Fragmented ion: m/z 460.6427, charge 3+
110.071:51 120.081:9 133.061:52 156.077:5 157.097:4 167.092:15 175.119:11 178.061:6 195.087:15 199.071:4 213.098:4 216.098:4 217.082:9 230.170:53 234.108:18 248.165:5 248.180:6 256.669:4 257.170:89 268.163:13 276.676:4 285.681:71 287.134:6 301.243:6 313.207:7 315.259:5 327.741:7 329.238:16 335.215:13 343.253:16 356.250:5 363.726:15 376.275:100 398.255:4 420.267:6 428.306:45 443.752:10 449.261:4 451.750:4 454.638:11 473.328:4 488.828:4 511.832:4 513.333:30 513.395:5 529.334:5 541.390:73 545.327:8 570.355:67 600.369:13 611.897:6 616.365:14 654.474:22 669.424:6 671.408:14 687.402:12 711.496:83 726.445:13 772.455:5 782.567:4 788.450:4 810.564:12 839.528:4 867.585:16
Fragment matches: 110.071 [immonium H] | 157.097 [GV internal] | 167.092 [GH-CO internal] | 195.087 [GH internal] | 230.170 [intact tag] | 257.170 [y(2)++] | 285.681 [y(3)++] | 301.243 [a(1)] | 329.238 [b(1)] | 335.215 [y(4)++] | 363.726 [y(5)++] | 376.275 [y(1)] | 420.267 [y(6)++] | 428.306 [b(2)] | 454.638 [precursor-H2O+++] | 513.333 [y(2)] | 513.395 [a(3)] | 541.390 [b(3)] | 570.355 [y(3)] | 654.474 [b(4)] | 669.424 [y(4)] | 711.496 [b(5)] | 726.445 [y(5)] | 782.567 [a(6)] | 810.564 [b(6)] | 839.528 [y(6)] | 867.585 [b(7)]
Ranked matches:
1. [TMT6plex]-VVILGVGHK[TMT6plex], 99%
Precursor error: -0.2 ppm; Matched intensity: 73%; Bond coverage: 8 of 8; Neutral mass: 1378.906 Da; Residues the ladder does not order: none

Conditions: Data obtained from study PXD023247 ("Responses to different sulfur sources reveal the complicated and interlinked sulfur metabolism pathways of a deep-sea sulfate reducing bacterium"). The biological material was derived from Oceanidesulfovibrio marinus. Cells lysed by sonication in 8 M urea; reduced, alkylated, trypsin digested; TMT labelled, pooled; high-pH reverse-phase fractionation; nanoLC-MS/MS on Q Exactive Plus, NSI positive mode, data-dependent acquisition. Recorded for this sample: run type: fraction series; strain: CS1; material: cells. For digestion, trypsin was used. Acquisition: HCD on Q Exactive Plus.